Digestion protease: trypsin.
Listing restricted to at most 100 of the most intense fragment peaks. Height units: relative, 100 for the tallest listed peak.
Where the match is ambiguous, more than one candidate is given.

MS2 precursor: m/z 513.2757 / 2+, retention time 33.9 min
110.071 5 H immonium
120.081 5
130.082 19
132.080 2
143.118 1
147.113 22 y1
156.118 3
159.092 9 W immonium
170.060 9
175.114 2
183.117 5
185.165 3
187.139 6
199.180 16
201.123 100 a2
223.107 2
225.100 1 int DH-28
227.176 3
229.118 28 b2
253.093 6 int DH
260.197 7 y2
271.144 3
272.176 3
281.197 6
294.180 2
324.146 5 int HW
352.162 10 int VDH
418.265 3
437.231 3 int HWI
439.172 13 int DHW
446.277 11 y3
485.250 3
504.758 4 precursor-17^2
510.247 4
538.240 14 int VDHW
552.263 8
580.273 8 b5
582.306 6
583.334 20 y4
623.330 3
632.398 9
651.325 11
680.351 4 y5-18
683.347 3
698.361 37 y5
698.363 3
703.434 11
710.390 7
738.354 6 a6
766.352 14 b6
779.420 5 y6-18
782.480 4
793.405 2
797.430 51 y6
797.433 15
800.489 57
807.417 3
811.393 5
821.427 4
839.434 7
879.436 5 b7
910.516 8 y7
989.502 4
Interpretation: DLVDHWIK
Confidence: 0.99
Calculated monoisotopic mass: 1024.5342 Da
Matched intensity: 60%
Bond coverage: 7 of 7
Measured neutral mass: 1024.537 Da
Likely co-fragmented peptide: IIPATITGLK, charge 2, m/z 513.83; its peaks: 227.176 -> b2, 418.265 -> y4, 632.398 -> y6, 703.434 -> y7, 800.489 -> y8